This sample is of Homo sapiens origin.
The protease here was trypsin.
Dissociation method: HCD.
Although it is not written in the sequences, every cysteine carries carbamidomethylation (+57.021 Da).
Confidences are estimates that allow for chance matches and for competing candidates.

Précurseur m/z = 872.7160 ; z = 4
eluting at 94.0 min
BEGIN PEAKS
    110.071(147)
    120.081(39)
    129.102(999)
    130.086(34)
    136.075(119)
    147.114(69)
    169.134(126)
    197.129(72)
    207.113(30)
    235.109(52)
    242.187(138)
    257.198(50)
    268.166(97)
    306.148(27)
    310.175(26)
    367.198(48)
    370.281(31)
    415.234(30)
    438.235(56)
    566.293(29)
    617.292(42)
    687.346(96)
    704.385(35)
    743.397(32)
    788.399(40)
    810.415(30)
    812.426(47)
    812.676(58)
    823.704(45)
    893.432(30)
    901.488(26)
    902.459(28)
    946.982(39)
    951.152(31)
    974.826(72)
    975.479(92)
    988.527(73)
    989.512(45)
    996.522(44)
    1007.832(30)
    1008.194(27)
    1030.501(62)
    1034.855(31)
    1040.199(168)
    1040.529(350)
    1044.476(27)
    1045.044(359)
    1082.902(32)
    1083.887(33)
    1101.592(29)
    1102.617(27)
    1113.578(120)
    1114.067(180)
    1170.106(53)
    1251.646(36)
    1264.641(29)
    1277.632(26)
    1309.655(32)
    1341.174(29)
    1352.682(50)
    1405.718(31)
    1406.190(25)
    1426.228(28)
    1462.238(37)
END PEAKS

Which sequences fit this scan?
LKKPVAFSDYIHPVCLPDRETAASLLQAGYK - secure

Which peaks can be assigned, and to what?
147.11: y1 +K, 310.18: y2 +Y, 367.20: y3 +G, 438.24: y4 +A, 566.29: y5 +Q, 1251.65: y12, 704.39: y13^2 +R, 810.42: y15^2 +PD, 946.98: y17^2 +CL, 996.52: y18^2 +V, 1045.04: y19^2 +P, 1113.58: y20^2 +H, 1170.11: y21^2 +I, 1352.68: y24^2 +SDY, 1426.23: y25^2 +F, 951.15: y25^3, 974.83: y26^3 +A, 1007.83: y27^3 +V, 1040.20: y28^3 +P, 1082.90: y29^3 +K, 812.43: y29^4, 242.19: b2 +LK, 370.28: b3 +K, 129.10: y1-H2O, 130.09: y1-NH3, 268.17: internal PVA, 415.23: internal PVAF, 617.29: internal PVAFSD, 110.07: imm. H, 120.08: imm. F, 136.08: imm. Y, 812.68: y29^4 iso1, 1040.53: y28^3 iso1
Looks chimeric with: YAASSYLSLTPEQWK, charge 2, m/z 872.43; its peaks: 235.11: b2, 306.15: b3, 687.35: y5, 788.40: y6, 1101.59: y9